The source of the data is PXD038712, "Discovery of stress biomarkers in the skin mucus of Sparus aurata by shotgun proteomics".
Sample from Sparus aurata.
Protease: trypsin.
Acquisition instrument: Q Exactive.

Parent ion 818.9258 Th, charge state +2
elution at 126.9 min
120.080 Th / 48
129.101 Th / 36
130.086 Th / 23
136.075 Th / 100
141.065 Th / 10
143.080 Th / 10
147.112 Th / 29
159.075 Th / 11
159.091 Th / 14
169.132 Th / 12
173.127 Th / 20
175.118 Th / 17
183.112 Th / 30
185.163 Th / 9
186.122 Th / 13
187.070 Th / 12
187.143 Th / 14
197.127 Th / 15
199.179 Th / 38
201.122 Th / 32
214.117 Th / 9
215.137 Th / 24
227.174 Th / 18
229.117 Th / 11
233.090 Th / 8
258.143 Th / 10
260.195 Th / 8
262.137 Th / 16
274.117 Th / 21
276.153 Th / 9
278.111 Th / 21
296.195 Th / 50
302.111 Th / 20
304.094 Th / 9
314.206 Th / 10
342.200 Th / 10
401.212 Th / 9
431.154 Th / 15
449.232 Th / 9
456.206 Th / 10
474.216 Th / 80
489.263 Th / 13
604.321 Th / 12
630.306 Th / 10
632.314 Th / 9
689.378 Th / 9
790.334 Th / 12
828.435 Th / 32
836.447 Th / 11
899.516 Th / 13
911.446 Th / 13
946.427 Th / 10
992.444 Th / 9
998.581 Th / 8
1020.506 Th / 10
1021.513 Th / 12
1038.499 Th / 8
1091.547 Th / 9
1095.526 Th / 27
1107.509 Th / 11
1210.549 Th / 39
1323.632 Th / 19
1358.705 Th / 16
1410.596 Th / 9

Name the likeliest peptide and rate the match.
VTLLDGSDFSLNVEK
Confidence: very high, 99%
Alternatives: none

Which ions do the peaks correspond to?
y1 +K at 147.112 | y2 +E at 276.153 | y4 +NV at 489.263 | y6 +SL at 689.378 | y7 +F at 836.447 | y9 +SD at 1038.499 | y10 +G at 1095.526 | y11 +D at 1210.549 | y12 +L at 1323.632 | b2 +VT at 201.122 | b3 +L at 314.206 | y1-H2O at 129.101 | y1-NH3 at 130.086 | y2-H2O at 258.143 | b2-H2O at 183.112 | b3-H2O at 296.195 | a2 at 173.127 | int LLD at 342.200 | imm F at 120.080

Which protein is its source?
Erythrocyte membrane protein band 4.1 like 3 (EPB41L3, A0A671VS44), residues 5 to 19.

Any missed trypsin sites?
It has none.